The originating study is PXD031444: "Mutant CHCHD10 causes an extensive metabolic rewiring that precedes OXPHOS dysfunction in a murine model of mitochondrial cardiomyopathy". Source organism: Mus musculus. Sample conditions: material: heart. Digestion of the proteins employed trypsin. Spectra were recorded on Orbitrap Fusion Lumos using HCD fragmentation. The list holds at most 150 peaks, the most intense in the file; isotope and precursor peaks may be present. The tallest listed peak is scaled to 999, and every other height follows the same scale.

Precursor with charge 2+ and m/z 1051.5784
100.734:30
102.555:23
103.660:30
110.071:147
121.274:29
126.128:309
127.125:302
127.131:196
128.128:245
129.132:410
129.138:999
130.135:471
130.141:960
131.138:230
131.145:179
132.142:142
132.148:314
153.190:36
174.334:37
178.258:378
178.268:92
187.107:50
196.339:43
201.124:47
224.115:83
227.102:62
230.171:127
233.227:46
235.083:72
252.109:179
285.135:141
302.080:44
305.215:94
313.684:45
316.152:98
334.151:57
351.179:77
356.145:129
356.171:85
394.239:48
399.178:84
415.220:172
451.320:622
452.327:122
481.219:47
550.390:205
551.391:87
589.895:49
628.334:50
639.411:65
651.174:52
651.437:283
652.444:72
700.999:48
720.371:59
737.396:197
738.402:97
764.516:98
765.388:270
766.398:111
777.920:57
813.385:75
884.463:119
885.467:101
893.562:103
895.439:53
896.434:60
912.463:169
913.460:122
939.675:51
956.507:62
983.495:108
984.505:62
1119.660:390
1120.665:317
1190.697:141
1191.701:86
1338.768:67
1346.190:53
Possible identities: {"VSLDVNHFAPEELTVK[TMTpro]": "99%"}
Modified residues: a TMTpro tag on K16 | Elemental formula: C89[13C]7H153N21[15N]2O29 | Theoretical neutral mass: 2101.1380 Da | Mass error: +2.0 ppm | Bonds covered: 11 of 15 | Organism: Mus musculus | Observed mass: 2101.142 Da
Assignments: 451.320 = y1, 550.390 = y2, 651.437 = y3, 764.516 = y4, 893.562 = y5, 1119.660 = y7, 1190.697 = y8, 187.107 = b2, 415.220 = b4, 628.334 = b6, 765.388 = b7, 912.463 = b8, 983.495 = b9, 895.439 = b8-NH3, 737.396 = a7, 884.463 = a8, 201.124 = int(SL), 224.115 = int(NH-CO), 227.102 = int(PE), 252.109 = int(NH), 285.135 = int(HF), 316.152 = int(SLD), 351.179 = int(VNH), 356.145 = int(PEE), 356.171 = int(HFA), 399.178 = int(NHF), 110.071 = imm(H), 305.215 = cleaved tag, 126.128 = reporter, 127.125 = reporter, 127.131 = reporter, 128.128 = reporter, 129.132 = reporter, 129.138 = reporter, 130.135 = reporter, 130.141 = reporter, 131.138 = reporter, 131.145 = reporter, 132.142 = reporter, 132.148 = reporter, 452.327 = y1 isotope, 551.391 = y2 isotope, 652.444 = y3 isotope, 738.402 = a7 isotope, 766.398 = b7 isotope, 885.467 = a8 isotope, 913.460 = b8 isotope, 984.505 = b9 isotope, 1120.665 = y7 isotope, 1191.701 = y8 isotope